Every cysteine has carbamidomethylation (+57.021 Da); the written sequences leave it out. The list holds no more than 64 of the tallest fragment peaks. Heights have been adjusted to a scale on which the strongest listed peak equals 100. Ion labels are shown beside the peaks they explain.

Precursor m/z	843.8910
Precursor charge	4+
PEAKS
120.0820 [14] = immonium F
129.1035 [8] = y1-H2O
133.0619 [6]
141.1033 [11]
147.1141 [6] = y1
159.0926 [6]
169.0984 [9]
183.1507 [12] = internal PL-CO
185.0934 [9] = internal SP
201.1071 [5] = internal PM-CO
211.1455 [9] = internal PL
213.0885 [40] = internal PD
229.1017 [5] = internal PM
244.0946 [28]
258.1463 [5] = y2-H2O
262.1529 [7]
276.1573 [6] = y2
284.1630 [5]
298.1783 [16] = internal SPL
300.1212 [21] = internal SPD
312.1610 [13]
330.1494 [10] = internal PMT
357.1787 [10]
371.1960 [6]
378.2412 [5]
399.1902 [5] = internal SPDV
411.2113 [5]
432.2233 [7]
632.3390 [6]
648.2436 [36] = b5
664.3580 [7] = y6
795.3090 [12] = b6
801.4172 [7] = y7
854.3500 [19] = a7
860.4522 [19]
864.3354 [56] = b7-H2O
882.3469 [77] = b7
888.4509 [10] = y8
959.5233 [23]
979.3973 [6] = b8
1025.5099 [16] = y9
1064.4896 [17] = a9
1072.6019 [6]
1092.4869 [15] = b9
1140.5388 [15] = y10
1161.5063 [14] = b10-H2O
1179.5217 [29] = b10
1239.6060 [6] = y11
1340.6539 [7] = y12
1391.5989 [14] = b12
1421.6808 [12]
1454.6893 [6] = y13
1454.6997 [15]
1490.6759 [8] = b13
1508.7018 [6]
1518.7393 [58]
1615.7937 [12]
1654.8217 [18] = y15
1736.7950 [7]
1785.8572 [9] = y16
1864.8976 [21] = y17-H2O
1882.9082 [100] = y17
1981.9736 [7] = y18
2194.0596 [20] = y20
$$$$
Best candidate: RCSEDFSPLSPDVPMTVNTVDHSHSTTVEK
P(correct): 99%
Modifications: only the fixed ones; Precursor mass error: -1.5 ppm; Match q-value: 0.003; Protein match: Zinc finger FYVE domain-containing protein 16 (ZFYVE16, Q7Z3T8); Neutral mass: 3371.535 Da

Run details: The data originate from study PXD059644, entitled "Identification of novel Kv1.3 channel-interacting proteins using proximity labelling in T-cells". Sample species: Homo sapiens. The digest was prepared with trypsin. The measurements were made on Q Exactive. Fragments with a clear isotope pattern were recalculated as singly charged ions.